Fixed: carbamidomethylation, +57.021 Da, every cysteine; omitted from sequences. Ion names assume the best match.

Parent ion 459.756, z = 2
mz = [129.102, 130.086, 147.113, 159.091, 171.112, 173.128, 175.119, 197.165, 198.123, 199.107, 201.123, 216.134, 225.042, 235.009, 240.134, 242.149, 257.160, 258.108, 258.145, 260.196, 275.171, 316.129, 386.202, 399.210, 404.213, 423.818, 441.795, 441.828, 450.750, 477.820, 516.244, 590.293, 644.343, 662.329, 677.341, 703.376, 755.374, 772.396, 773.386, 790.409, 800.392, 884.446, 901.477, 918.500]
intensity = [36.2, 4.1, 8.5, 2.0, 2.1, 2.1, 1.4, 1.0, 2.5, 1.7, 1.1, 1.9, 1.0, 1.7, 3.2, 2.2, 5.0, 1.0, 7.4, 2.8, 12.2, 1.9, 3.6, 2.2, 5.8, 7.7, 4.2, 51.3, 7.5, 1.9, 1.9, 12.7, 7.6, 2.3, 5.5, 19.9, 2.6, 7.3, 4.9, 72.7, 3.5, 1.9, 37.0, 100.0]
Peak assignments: 147.113 (y1 +K); 275.171 (y2 +Q); 404.213 (y3 +E); 590.293 (y4 +W); 703.376 (y5 +L); 790.409 (y6 +S); 216.134 (b2 +KS); 644.343 (b5 +LWE); 772.396 (b6 +Q); 129.102 (y1-H2O); 130.086 (y1-NH3); 257.160 (y2-H2O); 258.145 (y2-NH3); 386.202 (y3-H2O); 773.386 (y6-NH3); 198.123 (b2-H2O); 199.107 (b2-NH3); 755.374 (b6-NH3); 450.750 (p-H2O(2+)); 918.500 (p); 516.244 (internal-SLWE); 159.091 (immonium W)
Candidates: {"KSLWEQK": 0.99}
PTMs: none
Molecular formula: C42H67N11O12
Calculated monoisotopic mass: 917.4971 Da
Intensity explained: 70%
Bonds covered: 6 of 6
Protein match: Lymphocyte-specific protein 1 (LSP1, P33241)
Location: 294-300
Neutral mass: 917.497 Da
Order taken from the database: none

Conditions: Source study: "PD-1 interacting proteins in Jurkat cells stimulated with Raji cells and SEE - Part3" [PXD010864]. Organism of origin: Homo sapiens. Experimental condition: strain: Jurkat T cells with Raji B cells; material: cell lysate; extract: Strep-Tactin affinity purification of PD-1 complexes. Protein digestion was performed with trypsin. Instrument: Orbitrap Fusion Lumos. Fragment m/z values are singly charged equivalents where a charge could be assigned, and as recorded otherwise.